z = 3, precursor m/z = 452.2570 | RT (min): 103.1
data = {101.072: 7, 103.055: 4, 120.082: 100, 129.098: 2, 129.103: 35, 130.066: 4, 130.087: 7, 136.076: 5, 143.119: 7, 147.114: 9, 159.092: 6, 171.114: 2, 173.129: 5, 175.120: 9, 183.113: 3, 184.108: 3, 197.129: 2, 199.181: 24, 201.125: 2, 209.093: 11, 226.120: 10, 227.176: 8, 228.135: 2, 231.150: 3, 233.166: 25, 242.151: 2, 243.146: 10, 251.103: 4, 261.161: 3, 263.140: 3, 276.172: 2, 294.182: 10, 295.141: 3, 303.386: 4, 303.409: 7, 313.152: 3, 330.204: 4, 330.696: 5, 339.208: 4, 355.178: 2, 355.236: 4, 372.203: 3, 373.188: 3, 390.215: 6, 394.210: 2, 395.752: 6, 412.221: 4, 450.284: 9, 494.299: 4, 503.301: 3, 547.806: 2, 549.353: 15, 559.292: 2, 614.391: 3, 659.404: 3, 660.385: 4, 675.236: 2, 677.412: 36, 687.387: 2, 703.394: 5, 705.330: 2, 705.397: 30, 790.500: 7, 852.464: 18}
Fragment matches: y1+ at 147.114, y2+ at 294.182, y3++ at 197.129, y4+ at 494.299, y6+ at 705.397, y7+ at 852.464, y9++ at 547.806, b2+ at 261.161, b4+ at 503.301, y1-H2O+ at 129.103, y1-NH3+ at 130.087, y2-H2O+ at 276.172, y6-H2O+ at 687.387, a2+ at 233.166, int(TV-CO) at 173.129, int(TV-H2O) at 183.113, int(TV) at 201.125, int(LN) at 228.135, int(NK) at 243.146, int(PNT-H2O) at 295.141, int(PNT) at 313.152, int(NKF) at 390.215, int(PNTV) at 412.221, int(PNTVF) at 559.292, immonium F at 120.082
Call: FLNKFPNTVFK [99%]
Calculated mass: 1353.7445 Da; Intensity explained: 55%; Bonds covered: 7 of 10; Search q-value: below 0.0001; Source protein: Luciferin 4-monooxygenase (pdgy, Q9VXZ8); Position in protein: 381-391; Organism: Drosophila melanogaster; Observed mass: 1353.749 Da; Residues whose order the peaks leave open: F1-L2, N3-K4, P6-N7

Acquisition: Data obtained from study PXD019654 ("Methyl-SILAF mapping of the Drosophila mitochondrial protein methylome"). Source organism: Drosophila melanogaster. Proteins were cut into peptides with trypsin. Peptides were fragmented with HCD.